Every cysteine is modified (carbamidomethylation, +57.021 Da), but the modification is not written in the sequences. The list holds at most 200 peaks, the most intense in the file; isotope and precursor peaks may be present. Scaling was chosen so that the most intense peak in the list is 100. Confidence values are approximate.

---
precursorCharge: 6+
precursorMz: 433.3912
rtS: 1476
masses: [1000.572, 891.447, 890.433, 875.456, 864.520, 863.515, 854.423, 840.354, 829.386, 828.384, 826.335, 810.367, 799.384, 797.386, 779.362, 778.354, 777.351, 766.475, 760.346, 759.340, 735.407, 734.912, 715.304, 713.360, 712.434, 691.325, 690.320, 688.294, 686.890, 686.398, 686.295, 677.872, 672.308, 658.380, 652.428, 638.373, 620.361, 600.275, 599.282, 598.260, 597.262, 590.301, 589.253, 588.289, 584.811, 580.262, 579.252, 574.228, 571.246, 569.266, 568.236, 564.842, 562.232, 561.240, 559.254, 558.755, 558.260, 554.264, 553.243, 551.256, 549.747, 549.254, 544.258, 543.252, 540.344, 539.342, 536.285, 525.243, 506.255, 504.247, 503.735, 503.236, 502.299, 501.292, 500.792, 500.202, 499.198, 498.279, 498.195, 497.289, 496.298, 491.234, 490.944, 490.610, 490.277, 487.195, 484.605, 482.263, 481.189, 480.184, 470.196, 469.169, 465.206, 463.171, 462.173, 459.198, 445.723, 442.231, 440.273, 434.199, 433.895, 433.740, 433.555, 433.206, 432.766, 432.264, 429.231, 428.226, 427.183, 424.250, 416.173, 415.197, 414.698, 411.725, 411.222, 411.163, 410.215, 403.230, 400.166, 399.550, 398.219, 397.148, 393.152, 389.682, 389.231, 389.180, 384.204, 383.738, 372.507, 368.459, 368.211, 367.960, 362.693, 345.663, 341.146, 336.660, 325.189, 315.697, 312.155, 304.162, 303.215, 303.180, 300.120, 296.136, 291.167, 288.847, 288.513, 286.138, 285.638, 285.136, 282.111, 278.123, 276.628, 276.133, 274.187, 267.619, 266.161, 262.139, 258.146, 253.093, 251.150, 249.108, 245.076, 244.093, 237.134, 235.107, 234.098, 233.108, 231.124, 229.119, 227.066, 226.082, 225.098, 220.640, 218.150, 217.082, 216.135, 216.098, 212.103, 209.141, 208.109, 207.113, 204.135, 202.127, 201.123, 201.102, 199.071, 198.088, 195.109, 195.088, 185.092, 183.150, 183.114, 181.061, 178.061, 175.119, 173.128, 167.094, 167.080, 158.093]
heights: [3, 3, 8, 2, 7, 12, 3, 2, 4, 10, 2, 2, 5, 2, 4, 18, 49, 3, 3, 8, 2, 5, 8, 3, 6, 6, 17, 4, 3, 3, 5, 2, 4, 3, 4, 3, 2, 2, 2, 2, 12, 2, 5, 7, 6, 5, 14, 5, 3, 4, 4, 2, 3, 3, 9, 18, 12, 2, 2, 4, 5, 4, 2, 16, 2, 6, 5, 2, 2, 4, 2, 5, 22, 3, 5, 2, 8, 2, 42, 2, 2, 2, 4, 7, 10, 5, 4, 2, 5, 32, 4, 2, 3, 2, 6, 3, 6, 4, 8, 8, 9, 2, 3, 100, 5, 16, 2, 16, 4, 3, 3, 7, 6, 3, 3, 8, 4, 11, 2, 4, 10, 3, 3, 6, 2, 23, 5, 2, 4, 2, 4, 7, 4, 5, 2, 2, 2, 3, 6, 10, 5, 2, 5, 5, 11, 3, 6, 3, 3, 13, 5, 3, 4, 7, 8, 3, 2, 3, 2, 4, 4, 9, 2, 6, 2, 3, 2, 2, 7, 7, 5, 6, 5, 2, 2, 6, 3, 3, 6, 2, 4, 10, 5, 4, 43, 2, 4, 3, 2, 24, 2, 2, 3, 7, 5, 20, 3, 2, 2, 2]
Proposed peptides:
1. LFHVSEDPSDPNEKHPNLVHKR (90%)
PTMs: none; Formula: C114H175N35O35; Calculated monoisotopic mass: 2594.2990 Da; Intensity explained: 13%; Backbone bonds with an ion: 14 of 21; Residues the ladder does not order: L1-H3, S5-E6, P8-D10, P11-E13
Explained peaks: y1 at 175.119, y2 at 303.215, y3 at 440.273, y3^2 at 220.640, y4 at 539.342, y5 at 652.428, y5^3 at 218.150, y6 at 766.475, y6^2 at 383.738, y7 at 863.515, y7^3 at 288.513, y8 at 1000.572, y8^2 at 500.792, y9^2 at 564.842, y12^2 at 734.912, y12^3 at 490.277, b3 at 398.219, b4 at 497.289, b6 at 713.360, b7 at 828.384, b7^2 at 414.698, y1-NH3 at 158.093, y10-H2O^2 at 620.361, y11-NH3^2 at 677.872, y15-H2O^2 at 875.456, b7-H2O at 810.367, y7^3 13C at 288.847, y12^3 13C at 490.610, y12^3 13C2 at 490.944, y8^2 13C at 501.292, y4 13C at 540.344, b7 13C at 829.386, y7 13C at 864.520
Looks chimeric with: GHTDSVQDISFDHSGK (4+, m/z 433.20): b2 at 195.088, y2 at 204.135, y3 at 291.167, b3 at 296.136, b4 at 411.163, y4 at 428.226, b5 at 498.195, y5 at 543.252, b6 at 597.262, y6 at 690.320, y7 at 777.351, b8 at 840.354, y8 at 890.433

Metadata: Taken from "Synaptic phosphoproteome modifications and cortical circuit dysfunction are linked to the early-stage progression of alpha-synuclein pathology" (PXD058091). The sample was prepared from Mus musculus. Recorded for this sample: strain: C57; material: sensorimotor cortex homogenate; treatment: alpha-synuclein preformed fibrils; time: 3 months post-injection; extract: phosphopeptide enrichment (PolyMAC). Digested with trypsin. Precursors were fragmented using HCD; instrument: Orbitrap Fusion Lumos.